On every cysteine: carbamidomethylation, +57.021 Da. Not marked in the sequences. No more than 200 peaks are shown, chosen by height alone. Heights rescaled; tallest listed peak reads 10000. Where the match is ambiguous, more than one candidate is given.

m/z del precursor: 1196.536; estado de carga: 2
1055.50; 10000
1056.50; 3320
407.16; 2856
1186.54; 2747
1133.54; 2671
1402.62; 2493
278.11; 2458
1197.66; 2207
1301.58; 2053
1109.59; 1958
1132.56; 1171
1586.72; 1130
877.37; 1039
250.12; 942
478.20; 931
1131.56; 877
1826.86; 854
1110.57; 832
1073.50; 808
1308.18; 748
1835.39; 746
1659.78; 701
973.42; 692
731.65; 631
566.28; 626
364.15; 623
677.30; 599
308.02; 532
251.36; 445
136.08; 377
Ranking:
  NYEAAQEALTDMPPRAEEELD, 0.90
Calculated monoisotopic mass: 2391.0536 Da; Bond coverage: 8 of 20; From protein: Intraflagellar transport protein 70B (IFT70B, Q8N4P2); Measured neutral mass: 2391.057 Da; Order not fixed by the main ion series: N1-Y2, A5-A8, P13-D21
Labelled peaks: 136.08 is Imm-Y; 250.12 is a2; 278.11 is b2; 364.15 is YEA internal; 407.16 is b3; 478.20 is b4; 877.37 is b8; 973.42 is b9-NH3; 1055.50 is y9; 1056.50 is y9 M+1; 1186.54 is y10; 1301.58 is y11; 1402.62 is y12

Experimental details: The sample was taken from Homo sapiens. Fragmentation by HCD.